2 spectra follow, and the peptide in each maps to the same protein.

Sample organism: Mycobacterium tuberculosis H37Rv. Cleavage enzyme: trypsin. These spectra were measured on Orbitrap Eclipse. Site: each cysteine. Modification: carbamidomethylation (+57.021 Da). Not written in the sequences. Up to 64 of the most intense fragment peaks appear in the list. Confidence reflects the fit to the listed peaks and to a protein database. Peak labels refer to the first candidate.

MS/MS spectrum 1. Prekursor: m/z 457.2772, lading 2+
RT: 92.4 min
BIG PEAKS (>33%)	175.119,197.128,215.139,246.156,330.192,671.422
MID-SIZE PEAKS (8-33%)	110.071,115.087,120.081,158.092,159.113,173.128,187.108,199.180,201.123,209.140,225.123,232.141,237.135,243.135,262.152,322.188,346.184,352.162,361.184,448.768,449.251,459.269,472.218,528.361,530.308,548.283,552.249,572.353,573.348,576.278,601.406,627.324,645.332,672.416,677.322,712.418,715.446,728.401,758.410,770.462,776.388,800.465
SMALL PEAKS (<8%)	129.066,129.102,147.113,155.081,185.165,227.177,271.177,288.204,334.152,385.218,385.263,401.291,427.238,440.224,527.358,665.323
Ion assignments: 175.119 is y1, 232.141 is y2, 346.184 is y3, 459.269 is y4, 572.353 is y5, 671.422 is y6, 800.465 is y7, 243.135 is b2, 158.092 is y1-NH3, 225.123 is b2-H2O, 215.139 is a2, 448.768 is prec-NH3 2+
Interpretation: LEVLINGR [0.99]
Probably co-isolated: ELDVHVTSQDAR/3 at m/z 457.23, with 246.156 is y2, 361.184 is y3, 576.278 is y5, 677.322 is y6, 776.388 is y7

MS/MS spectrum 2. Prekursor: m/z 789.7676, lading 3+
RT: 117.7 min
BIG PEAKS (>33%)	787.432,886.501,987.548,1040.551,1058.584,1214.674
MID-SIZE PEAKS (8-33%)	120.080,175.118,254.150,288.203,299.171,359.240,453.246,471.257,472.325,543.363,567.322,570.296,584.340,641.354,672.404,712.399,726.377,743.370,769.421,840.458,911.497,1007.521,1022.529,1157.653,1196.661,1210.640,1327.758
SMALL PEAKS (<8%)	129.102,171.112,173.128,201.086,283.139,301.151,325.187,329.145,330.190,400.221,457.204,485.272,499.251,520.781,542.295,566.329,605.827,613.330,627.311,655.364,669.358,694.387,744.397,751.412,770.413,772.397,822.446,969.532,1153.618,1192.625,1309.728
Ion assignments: 175.118 is y1, 288.203 is y2, 359.240 is y3, 472.325 is y4, 543.363 is y5, 672.404 is y6, 787.432 is y7, 886.501 is y8, 987.548 is y9, 1058.584 is y10, 1157.653 is y11, 1214.674 is y12, 1327.758 is y13, 171.112 is b2, 299.171 is b3, 400.221 is b4, 471.257 is b5, 584.340 is b6, 712.399 is b8, 769.421 is b9, 840.458 is b10, 911.497 is b11, 1153.618 is b13, 1210.640 is b14, 969.532 is y9-H2O, 485.272 is y9-H2O 2+, 1196.661 is y12-H2O, 453.246 is b5-H2O, 566.329 is b6-H2O, 694.387 is b8-H2O, 751.412 is b9-H2O, 822.446 is b10-H2O, 1022.529 is b12-H2O, 1192.625 is b14-H2O, 201.086 is AE internal, 283.139 is AQT-H2O internal, 301.151 is AQT internal, 329.145 is GAAE internal
Interpretation: VAQTALGAGAAELGVATVDEALALR [0.99]

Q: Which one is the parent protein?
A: Alanine racemase (alr, P9WQA9).

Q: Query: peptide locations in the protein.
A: VAQTALGAGAAELGVATVDEALALR (53-77), LEVLINGR (302-309).

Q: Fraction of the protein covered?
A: 33/384 residues (9%).